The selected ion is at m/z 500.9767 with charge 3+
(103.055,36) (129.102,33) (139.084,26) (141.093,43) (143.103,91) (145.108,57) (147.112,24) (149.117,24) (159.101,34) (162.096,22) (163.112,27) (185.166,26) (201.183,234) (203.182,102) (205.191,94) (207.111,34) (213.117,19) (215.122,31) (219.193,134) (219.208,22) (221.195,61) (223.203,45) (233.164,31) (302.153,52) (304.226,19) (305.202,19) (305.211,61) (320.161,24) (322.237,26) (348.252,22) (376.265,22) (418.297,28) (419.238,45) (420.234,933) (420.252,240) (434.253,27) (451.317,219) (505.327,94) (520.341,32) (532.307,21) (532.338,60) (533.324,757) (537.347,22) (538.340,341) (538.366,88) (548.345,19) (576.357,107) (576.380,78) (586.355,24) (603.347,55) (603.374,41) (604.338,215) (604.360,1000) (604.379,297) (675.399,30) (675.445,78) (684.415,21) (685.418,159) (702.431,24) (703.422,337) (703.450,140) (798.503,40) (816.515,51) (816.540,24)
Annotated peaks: {"y1": 451.317, "y3": 685.418, "y4": 798.503, "b1": 420.234, "b2": 533.324, "b3": 604.360, "b4": 703.422, "b5": 816.515, "y2-H2O": 520.341, "y7-H2O++": 532.338, "b3-H2O": 586.355, "a2": 505.327, "intact tag": 305.211}
Leading candidate: (itraq8)-DIAVLFSK(itraq8), probability 99%
Elemental formula: C56[13C]14H117N15[15N]2O18; Theoretical neutral mass: 1499.9173 Da; Mass error: -6.0 ppm; Explained intensity: 53%; Cleavages seen: 6 of 7; Order not fixed by the main ion series: F6-S7

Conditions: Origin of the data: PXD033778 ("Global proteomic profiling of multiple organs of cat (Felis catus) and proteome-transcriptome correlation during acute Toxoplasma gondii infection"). Source species: Felis catus. Recorded for this sample: time: 7 days post-infection. Proteolysis: trypsin. Measurements were performed with TripleTOF 5600 as the instrument.